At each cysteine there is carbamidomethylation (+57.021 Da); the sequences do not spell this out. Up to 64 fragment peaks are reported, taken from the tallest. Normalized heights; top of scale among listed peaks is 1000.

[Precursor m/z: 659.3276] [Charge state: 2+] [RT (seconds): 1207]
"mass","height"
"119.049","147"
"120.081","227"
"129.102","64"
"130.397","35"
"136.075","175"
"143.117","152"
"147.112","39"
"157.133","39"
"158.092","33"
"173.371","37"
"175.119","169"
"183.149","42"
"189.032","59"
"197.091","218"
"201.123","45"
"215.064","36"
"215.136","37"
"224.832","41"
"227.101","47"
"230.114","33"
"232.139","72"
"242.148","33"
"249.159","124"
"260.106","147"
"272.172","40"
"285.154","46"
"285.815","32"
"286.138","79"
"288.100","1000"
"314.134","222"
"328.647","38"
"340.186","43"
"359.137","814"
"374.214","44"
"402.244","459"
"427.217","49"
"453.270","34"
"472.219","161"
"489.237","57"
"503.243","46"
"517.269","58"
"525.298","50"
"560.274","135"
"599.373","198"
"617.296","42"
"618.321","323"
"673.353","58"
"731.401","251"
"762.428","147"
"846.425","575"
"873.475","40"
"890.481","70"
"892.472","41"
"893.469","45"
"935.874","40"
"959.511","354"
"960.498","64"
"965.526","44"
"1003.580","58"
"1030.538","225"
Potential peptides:
1. [Formyl]-CVALDITDGLGR - 90%
Mass error: +0.9 ppm
Explained intensity: 60%
Cleavages seen: 10 of 11
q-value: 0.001
Taxon: Dictyostelium discoideum
Precursor neutral mass: 1316.641 Da
Identified fragments:
| m/z | ion |
|---|---|
| 175.12 | y1+ |
| 232.14 | y2+ |
| 402.24 | y4+ |
| 517.27 | y5+ |
| 618.32 | y6+ |
| 731.40 | y7+ |
| 846.43 | y8+ |
| 959.51 | y9+ |
| 1030.54 | y10+ |
| 189.03 | b1+ |
| 288.10 | b2+ |
| 359.14 | b3+ |
| 472.22 | b4+ |
| 158.09 | y1-NH3+ |
| 260.11 | a2+ |
| 215.14 | int(IT) |
| 286.14 | int(DGL) |

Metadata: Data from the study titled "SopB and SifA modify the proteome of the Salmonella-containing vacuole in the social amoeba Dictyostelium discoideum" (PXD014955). Species listed for the study: Dictyostelium discoideum and Salmonella enterica subsp. enterica serovar Typhimurium str. 14028S. Digestion enzyme: trypsin. The instrument in this experiment was Q Exactive; ions were fragmented by HCD.